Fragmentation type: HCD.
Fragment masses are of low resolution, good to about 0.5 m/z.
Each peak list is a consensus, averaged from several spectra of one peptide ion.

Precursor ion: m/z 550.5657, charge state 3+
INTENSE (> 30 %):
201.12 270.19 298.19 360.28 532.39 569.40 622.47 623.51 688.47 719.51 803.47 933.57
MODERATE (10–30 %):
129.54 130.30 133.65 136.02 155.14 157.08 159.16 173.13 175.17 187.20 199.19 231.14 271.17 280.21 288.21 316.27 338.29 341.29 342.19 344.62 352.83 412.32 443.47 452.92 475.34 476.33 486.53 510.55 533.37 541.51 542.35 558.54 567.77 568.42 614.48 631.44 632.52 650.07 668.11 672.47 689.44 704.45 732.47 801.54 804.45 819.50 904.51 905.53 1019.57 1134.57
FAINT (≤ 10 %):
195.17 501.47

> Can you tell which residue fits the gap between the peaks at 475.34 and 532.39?
The interval measures 57.05 and matches glycine (G), residue mass 57.02.

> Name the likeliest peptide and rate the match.
EWAEDDTDGVGHYR (0.99)

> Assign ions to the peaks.
| m/z | ion |
|---|---|
| 136.02 | immonium Y |
| 159.16 | immonium W |
| 175.17 | y1 |
| 288.21 | a2 |
| 298.19 | b2-H2O |
| 316.27 | b2 or y5++ |
| 338.29 | y2 |
| 452.92 | y8++ |
| 475.34 | y3 |
| 501.47 | b9-H2O++ or y9-H2O++ |
| 510.55 | y9++ or b9++ |
| 532.39 | y4 |
| 533.37 | y4 M+1 |
| 567.77 | y10++ |
| 631.44 | y5 |
| 632.52 | y11++ |
| 668.11 | y12++ |
| 688.47 | y6 |
| 689.44 | y6 M+1 |
| 803.47 | y7 |
| 804.45 | y7 M+1 |
| 904.51 | y8 |
| 1019.57 | y9 |
| 1134.57 | y10 |

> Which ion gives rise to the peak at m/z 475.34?
Ion y3 is the peak at m/z 475.34: the last 3 residues (HYR), charge 1+.